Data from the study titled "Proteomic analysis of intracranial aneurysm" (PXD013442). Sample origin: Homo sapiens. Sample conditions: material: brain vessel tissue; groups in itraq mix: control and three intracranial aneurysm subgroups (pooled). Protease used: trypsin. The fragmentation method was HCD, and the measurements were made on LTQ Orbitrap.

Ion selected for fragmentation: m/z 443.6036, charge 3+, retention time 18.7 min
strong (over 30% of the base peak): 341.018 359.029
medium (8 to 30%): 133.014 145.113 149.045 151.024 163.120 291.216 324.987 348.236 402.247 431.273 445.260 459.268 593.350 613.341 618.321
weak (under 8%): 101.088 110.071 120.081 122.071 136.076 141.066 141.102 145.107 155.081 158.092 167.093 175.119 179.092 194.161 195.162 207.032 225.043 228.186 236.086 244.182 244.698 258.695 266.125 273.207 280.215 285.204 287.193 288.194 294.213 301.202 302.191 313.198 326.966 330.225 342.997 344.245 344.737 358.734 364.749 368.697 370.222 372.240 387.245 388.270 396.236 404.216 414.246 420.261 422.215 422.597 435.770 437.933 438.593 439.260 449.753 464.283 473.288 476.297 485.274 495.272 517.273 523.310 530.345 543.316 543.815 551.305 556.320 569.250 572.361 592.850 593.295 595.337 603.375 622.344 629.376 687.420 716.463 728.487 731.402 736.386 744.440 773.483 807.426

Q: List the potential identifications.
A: (+144.10)-VK(+144.10)AEGPGLNR (confidence 0.90)

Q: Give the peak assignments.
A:
m/z 175.119: y1
m/z 402.247: y3
m/z 459.268: y4
m/z 556.320: y5
m/z 613.341: y6
m/z 543.316: y9^2
m/z 244.182: b1
m/z 258.695: b2^2
m/z 294.213: b3^2
m/z 716.463: b4
m/z 358.734: b4^2
m/z 773.483: b5
m/z 387.245: b5^2
m/z 435.770: b6^2
m/z 464.283: b7^2
m/z 158.092: y1-NH3
m/z 285.204: b3-H2O^2
m/z 437.933: precursor-NH3^3
m/z 543.815: y9^2+i

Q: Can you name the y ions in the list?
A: y1, y3, y4, y5, y6 and y9.